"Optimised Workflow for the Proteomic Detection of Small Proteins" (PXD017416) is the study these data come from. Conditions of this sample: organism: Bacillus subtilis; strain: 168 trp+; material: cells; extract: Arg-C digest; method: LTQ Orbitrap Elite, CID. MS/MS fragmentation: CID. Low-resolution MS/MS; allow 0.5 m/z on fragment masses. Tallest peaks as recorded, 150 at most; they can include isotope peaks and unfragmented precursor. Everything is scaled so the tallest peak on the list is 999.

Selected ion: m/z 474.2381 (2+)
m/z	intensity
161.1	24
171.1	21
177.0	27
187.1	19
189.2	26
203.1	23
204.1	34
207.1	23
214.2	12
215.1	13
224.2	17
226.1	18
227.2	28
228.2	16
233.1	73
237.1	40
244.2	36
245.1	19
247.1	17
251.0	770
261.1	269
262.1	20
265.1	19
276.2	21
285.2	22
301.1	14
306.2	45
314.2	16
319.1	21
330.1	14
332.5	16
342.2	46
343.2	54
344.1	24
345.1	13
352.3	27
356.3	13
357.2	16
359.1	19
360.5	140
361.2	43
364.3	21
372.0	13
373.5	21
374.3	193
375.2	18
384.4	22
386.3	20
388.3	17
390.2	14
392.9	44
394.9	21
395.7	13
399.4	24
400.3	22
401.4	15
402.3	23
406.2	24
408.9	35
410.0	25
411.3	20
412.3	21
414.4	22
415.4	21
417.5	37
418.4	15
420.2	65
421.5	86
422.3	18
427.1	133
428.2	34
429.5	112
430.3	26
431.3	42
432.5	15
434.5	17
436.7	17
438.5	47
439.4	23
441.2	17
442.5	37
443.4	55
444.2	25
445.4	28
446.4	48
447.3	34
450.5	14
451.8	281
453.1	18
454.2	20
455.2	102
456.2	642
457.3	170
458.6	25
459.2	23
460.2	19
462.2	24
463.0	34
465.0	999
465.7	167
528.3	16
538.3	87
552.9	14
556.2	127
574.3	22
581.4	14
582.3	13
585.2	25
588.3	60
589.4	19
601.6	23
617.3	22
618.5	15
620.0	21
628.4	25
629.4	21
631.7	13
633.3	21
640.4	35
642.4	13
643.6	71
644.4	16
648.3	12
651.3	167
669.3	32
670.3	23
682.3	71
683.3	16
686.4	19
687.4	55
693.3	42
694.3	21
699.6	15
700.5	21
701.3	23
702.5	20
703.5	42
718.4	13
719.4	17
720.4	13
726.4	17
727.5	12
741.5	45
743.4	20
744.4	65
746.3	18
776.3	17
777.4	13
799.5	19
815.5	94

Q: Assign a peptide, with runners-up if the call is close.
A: EDDLTLGGK (confidence 0.99)

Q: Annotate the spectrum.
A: 465.0 (prec-18(2+)), 261.1 (y3), 374.3 (y4), 556.2 (b5-18), 455.2 (b4-18), 744.4 (b7), 687.4 (b6), 342.2 (b3-18), 703.5 (y7), 669.3 (b6-18), 227.2 (b2-18), 574.3 (b5), 375.2 (y4 iso1)

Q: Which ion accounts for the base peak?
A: m/z 465.0 = prec-18(2+); the whole peptide after loss of water.

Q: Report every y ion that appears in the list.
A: y3, y4 and y7.